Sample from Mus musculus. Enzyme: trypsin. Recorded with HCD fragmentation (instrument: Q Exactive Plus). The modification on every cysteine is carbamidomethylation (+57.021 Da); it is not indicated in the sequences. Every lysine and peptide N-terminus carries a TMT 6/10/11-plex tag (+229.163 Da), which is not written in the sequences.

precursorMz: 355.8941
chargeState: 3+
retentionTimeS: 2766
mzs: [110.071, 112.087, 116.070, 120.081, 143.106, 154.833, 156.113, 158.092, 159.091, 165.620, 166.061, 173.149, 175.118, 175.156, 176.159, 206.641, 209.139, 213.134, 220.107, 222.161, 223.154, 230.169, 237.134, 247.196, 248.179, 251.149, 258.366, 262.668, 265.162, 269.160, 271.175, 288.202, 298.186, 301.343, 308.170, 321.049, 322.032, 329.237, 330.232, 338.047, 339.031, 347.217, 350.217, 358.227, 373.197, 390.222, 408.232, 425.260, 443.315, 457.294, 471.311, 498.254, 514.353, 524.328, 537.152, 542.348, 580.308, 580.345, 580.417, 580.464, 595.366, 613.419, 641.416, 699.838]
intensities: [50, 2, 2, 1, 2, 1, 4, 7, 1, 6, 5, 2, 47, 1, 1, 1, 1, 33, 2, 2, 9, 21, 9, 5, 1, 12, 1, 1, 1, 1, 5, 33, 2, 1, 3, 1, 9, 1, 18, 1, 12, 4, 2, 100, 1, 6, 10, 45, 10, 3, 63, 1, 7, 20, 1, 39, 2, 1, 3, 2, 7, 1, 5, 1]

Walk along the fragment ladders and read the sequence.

Precursor record: m/z 355.8941 | charge 3+ | neutral mass 1064.660 Da.

The y series goes from the C-terminus, and its starting value is water plus a proton (19.018):
y1 175.118: +156.100 = R
y2 288.202: +113.084 = L/I
y3 425.260: +137.058 = H
y4 524.328: +99.068 = V
y5 595.366: +71.038 = A
Step from the last y ion to MH+: 470.30 = a gap consistent with L/I + Q, after taking off the terminal +229.16

We read the b series from the N-terminus, starting from a proton (1.007):
b1 358.227: +357.220 = Q with the terminal +229.16
b2 471.311: +113.084 = L/I
b3 542.348: +71.037 = A
b4 641.416: +99.068 = V
From the last b ion to the whole peptide (MH+ - H2O): 406.24 = a stretch that the mass alone does not identify

This spectrum was matched to QLAVHLR, which has a computed mass of 1064.666 Da. Note that the steps do not separate L from I.

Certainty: confident
Fragment annotation: 110.071: imm. H; 112.087: imm. R-NH3; 158.092: y1-NH3; 175.118: y1; 209.139: internal-VH-CO; 213.134: y3(2+); 223.154: internal-HL-CO; 230.169: whole tag; 237.134: internal-VH; 251.149: internal-HL; 262.668: y4(2+); 271.175: y2-NH3; 288.202: y2; 298.186: y5(2+); 308.170: internal-AVH; 330.232: a1; 350.217: precursor-NH3(3+); 358.227: b1; 408.232: y3-NH3; 425.260: y3; 443.315: a2; 471.311: b2; 514.353: a3; 524.328: y4; 542.348: b3; 595.366: y5; 613.419: a4; 641.416: b4